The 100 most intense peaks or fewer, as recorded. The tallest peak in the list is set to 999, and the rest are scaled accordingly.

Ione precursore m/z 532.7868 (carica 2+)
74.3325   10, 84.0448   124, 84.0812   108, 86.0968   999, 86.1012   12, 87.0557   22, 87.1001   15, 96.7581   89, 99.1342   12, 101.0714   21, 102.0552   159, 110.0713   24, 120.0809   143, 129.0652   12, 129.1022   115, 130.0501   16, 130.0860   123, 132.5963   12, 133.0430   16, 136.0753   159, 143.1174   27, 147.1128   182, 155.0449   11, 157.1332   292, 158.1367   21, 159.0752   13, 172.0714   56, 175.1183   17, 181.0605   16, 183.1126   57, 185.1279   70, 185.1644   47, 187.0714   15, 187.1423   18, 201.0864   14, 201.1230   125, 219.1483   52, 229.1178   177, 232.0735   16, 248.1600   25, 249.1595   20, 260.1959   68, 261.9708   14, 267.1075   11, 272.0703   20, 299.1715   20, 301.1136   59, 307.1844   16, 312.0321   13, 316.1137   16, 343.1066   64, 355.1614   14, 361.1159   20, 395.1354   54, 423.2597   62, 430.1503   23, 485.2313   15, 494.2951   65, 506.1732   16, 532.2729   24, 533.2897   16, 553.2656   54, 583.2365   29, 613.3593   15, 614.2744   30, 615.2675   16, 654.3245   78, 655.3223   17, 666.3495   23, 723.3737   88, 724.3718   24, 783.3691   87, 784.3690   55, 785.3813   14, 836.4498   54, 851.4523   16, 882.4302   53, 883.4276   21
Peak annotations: y1 +K 147.1128 | y2 +T 248.1600 | y5 +SSM 553.2656 | y6 +L 666.3495 | y7 +G 723.3737 | y8 +L 836.4498 | b2 +ID 229.1178 | y1-H2O 129.1022 | y1-NH3 130.0860 | b5-H2O 494.2951 | a2 201.1230 | imm. K-NH3 84.0812 | imm. L/I 86.0968 | imm. L/I iso1 87.1001 | y7 iso1 724.3718
Proposed peptide: IDLGLSSMTK
Assignment confidence: high
Modifications: none | Elemental formula: C45H81N11O16S | Calculated monoisotopic mass: 1063.5583 Da | Precursor mass error: +0.7 ppm | Matched intensity: 46% | Bond coverage: 6 of 9 | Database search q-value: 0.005 | Protein match: H/ACA ribonucleoprotein complex subunit 2 (TRIADDRAFT_7686, B3S3H1) | Order taken from the database: I1-D2, S6-M8

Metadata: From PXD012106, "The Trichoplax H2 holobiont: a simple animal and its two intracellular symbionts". The sample is from Trichoplax sp. H2. Sample details: material: whole animals. Cleaved with trypsin. The measurements used Q Exactive as the mass spectrometer and HCD for fragmentation.